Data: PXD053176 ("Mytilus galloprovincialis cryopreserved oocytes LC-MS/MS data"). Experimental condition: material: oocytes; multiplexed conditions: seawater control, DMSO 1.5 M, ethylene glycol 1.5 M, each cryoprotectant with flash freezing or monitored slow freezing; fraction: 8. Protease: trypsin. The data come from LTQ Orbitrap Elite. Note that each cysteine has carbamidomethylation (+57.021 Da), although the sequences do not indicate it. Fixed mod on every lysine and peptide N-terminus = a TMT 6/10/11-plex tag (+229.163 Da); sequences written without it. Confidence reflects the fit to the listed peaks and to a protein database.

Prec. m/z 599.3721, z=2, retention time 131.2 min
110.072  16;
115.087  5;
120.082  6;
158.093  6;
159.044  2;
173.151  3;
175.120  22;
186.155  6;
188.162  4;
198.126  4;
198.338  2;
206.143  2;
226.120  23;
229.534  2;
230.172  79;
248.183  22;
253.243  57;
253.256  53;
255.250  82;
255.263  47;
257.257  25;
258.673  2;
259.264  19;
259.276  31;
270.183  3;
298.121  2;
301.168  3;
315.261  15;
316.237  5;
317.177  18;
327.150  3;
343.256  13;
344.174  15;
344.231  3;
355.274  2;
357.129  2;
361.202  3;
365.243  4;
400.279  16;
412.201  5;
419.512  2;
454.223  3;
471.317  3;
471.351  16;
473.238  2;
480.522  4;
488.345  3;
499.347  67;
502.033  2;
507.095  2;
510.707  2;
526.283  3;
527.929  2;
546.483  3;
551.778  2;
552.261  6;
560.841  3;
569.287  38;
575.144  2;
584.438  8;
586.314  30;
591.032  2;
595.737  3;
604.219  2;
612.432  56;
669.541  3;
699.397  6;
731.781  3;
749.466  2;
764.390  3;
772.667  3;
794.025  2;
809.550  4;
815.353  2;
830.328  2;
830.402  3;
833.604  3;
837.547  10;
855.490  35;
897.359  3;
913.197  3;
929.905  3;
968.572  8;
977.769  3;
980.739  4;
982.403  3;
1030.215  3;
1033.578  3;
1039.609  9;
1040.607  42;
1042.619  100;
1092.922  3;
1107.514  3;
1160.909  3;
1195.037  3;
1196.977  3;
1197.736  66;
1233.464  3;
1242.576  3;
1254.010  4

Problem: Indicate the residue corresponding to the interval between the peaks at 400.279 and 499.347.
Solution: Difference 99.068, in line with valine (V) (residue mass 99.068).

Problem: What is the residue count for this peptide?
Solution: 8 amino acid residues.

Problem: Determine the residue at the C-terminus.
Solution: It is arginine (R).

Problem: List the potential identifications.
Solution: {"IGVIPQWR": "confident, 99%"}

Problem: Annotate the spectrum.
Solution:
y1-NH3: 158.09
y1: 175.12
cleaved tag: 230.17
internal GVI: 270.18
a1: 315.26
b1: 343.26
y2-NH3: 344.17
y2: 361.20
b2: 400.28
internal PQW: 412.20
a3: 471.35
b3: 499.35
y4-NH3: 569.29
a4: 584.44
y4: 586.31
b4: 612.43
y5: 699.40
a6: 809.55
b6: 837.55
y7: 855.49
precursor: 1197.74

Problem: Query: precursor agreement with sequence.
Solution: Theoretical m/z 599.3689; mass error +5.3 ppm.

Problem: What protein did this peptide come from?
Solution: Large ribosomal subunit protein uL3m (MGAL_10B013492, A0A8B6ETQ1), residues 107 to 114.

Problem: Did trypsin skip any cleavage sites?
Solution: Count: 0.

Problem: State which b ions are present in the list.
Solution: b1, b2, b3, b4 and b6.